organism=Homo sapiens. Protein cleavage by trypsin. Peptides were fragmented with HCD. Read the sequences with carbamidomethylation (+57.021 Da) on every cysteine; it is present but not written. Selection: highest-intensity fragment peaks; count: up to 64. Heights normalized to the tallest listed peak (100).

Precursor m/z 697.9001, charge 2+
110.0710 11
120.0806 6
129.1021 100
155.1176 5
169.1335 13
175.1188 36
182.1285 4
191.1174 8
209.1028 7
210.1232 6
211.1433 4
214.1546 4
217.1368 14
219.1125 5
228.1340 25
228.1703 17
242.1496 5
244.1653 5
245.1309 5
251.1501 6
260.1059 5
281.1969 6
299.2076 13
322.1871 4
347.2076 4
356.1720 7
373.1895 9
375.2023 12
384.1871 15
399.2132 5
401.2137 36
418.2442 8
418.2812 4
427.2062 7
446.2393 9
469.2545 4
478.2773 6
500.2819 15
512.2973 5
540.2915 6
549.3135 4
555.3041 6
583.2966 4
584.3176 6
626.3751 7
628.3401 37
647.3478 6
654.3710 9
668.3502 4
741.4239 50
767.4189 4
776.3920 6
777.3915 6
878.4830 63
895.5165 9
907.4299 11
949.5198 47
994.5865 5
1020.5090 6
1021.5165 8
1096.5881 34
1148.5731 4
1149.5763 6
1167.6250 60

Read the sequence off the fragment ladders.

A neutral mass of 1393.786 Da follows from the precursor at m/z 697.9001 with charge 2+.

y series from the C-terminal end, starting value H2O + H+ (19.018):
y1 175.1188: +156.1010 = R
y3 401.2137: +226.0949 = a gap (could be E + P, in either order)
y4 500.2819: +99.0682 = V
y5 628.3401: +128.0582 = Q
y6 741.4239: +113.0838 = L/I
y7 878.4830: +137.0591 = H
y8 949.5198: +71.0368 = A
y9 1096.5881: +147.0683 = F
y10 1167.6250: +71.0369 = A
The whole peptide (MH+) lies 227.17 above the last y ion, matching a gap (could be K + V, in either order)

b series (read from the N-terminus; start 1.007, a proton):
b2 228.1703: +227.1630 = a gap (could be K + V, in either order)
b3 299.2076: +71.0373 = A
b 654.3710: +355.1634 = a gap, not read here
b 895.5165: +241.1455 = a gap (could be L/I + Q, in either order)
b 994.5865: +99.0700 = V
Difference between MH+ less water and the last b ion: 382.20 = a gap, not read here

What the steps support is [gap 227.1630]AFAHLQV[gap 226.0949]R; they leave the rest open. Leu and Ile weigh the same, so both are written L.

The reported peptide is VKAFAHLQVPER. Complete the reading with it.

VK weighs 227.163, for the gap of 227.1630.
PE weighs 226.095, for the gap of 226.0949.
Total: 1393.783 Da calculated, 1393.786 Da from the precursor.

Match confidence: almost certain, 99%
Marked peaks:
175.12,y1
401.21,y3
500.28,y4
628.34,y5
741.42,y6
878.48,y7
949.52,y8
1096.59,y9
1167.63,y10
584.32,y10(2+)
228.17,b2
299.21,b3
654.37,b6
895.52,b8
994.59,b9
384.19,y3-NH3
211.14,b2-NH3
281.20,b3-H2O
626.38,a6
191.12,AF-CO internal
209.10,AH internal
214.15,LQ-CO internal
219.11,AF internal
228.13,QV internal
242.15,LQ internal
251.15,HL internal
322.19,AHL internal
347.21,KAF internal
356.17,FAH internal
418.24,KAFA internal
427.21,AFAH internal
469.25,FAHL internal
478.28,HLQV internal
110.07,imm H
120.08,imm F